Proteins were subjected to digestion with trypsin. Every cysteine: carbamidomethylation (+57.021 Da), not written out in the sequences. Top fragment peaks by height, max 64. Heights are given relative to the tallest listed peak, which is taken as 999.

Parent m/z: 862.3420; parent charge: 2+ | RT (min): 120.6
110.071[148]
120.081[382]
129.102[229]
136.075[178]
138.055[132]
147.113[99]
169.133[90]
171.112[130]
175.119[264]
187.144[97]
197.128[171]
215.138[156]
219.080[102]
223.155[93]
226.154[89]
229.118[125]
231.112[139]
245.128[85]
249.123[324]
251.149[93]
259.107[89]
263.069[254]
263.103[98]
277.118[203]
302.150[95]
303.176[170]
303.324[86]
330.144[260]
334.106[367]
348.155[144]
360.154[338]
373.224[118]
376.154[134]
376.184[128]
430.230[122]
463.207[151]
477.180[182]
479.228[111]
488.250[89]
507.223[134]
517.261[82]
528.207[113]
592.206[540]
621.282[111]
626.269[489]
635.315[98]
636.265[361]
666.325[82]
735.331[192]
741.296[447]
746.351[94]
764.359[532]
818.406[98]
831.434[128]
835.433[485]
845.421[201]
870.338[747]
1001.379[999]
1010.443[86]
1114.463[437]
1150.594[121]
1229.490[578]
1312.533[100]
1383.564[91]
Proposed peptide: EFAM(+15.99)DLMEDYCGAR, 0.99
PTMs: oxidation on M4
Chemical formula: C71H106N18O26S3
Calculated mass: 1722.6688 Da
Mass error: +0.4 ppm
Bonds covered: 11 of 13
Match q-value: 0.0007
Measured neutral mass: 1722.669 Da
Order taken from the database: E1-F2, G12-A13
Explained peaks:
110.071[148] (none)
120.081[382] (imm F)
129.102[229] (none)
136.075[178] (imm Y)
138.055[132] (none)
147.113[99] (none)
169.133[90] (none)
171.112[130] (none)
175.119[264] (y1)
187.144[97] (none)
197.128[171] (none)
215.138[156] (none)
219.080[102] (internal AM(+15.99))
223.155[93] (none)
226.154[89] (none)
229.118[125] (internal DL)
231.112[139] (none)
245.128[85] (none)
249.123[324] (a2)
251.149[93] (none)
259.107[89] (b2-H2O)
263.069[254] (internal M(+15.99)D)
263.103[98] (none)
277.118[203] (b2)
302.150[95] (none)
303.176[170] (y3)
303.324[86] (none)
330.144[260] (b3-H2O)
334.106[367] (internal AM(+15.99)D)
348.155[144] (b3)
360.154[338] (none)
373.224[118] (none)
376.154[134] (internal M(+15.99)DL)
376.184[128] (none)
430.230[122] (none)
463.207[151] (y4)
477.180[182] (b4-H2O)
479.228[111] (none)
488.250[89] (none)
507.223[134] (none)
517.261[82] (none)
528.207[113] (none)
592.206[540] (b5-H2O)
621.282[111] (none)
626.269[489] (y5)
635.315[98] (none)
636.265[361] (none)
666.325[82] (none)
735.331[192] (none)
741.296[447] (y6)
746.351[94] (none)
764.359[532] (none)
818.406[98] (none)
831.434[128] (none)
835.433[485] (none)
845.421[201] (none)
870.338[747] (y7)
1001.379[999] (y8)
1010.443[86] (none)
1114.463[437] (y9)
1150.594[121] (none)
1229.490[578] (y10)
1312.533[100] (y11-CH4SO)
1383.564[91] (y12-CH4SO)